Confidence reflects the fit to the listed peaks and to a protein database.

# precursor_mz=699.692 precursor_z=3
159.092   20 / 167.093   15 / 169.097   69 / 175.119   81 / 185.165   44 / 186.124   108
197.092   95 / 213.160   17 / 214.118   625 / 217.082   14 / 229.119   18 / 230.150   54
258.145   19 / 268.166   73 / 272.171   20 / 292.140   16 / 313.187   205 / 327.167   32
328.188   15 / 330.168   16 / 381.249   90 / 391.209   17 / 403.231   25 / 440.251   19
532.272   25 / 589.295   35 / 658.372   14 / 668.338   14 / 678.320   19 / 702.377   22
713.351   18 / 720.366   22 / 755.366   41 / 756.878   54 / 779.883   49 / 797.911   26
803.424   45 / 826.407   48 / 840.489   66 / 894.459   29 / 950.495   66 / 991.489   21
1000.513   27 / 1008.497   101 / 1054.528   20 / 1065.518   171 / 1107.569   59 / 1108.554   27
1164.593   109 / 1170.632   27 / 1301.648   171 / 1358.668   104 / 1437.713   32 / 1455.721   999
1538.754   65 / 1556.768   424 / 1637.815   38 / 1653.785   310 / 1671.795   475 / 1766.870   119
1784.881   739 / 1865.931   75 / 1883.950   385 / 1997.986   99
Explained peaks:
* 175.119 = y1
* 185.165 = internal-VI-CO
* 186.124 = a2
* 197.092 = b2-NH3
* 213.160 = internal-VI
* 214.118 = b2
* 217.082 = internal-DT
* 229.119 = internal-ID
* 292.140 = internal-PGH
* 313.187 = b3
* 328.188 = internal-VID
* 330.168 = internal-IDT
* 391.209 = internal-PGHV
* 403.231 = y3
* 589.295 = y4
* 702.377 = y5
* 803.424 = y6
* 950.495 = y7
* 1065.518 = y8
* 1164.593 = y9
* 1301.648 = y10
* 1358.668 = y11
* 1437.713 = y12-H2O
* 1455.721 = y12
* 1538.754 = y13-H2O
* 1556.768 = y13
* 1653.785 = y14-H2O
* 1671.795 = y14
* 1766.870 = y15-H2O
* 1784.881 = y15
* 1865.931 = y16-H2O
* 1883.950 = y16
* 1997.986 = y17
Proposed sequence: VNVIDTPGHVDFTIE[+57.0215]VER [65%]; VNVIDTPGHVDFTIEVE[+57.0215]R [5%]; anything else [30%]
The doubt is over which residue is modified.
Measured neutral mass: 2096.054 Da

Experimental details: Sample origin: Pseudomonas aeruginosa BWHPSA046. Sample details: strain: PAO1; material: total cell lysate; extract: streptavidin enrichment of desthiobiotin-clicked proteins. Proteolytic enzyme: trypsin. The instrument was Q Exactive Plus. These are deconvoluted peaks, so an ion of higher charge, the precursor included, can appear at its 1+ m/z.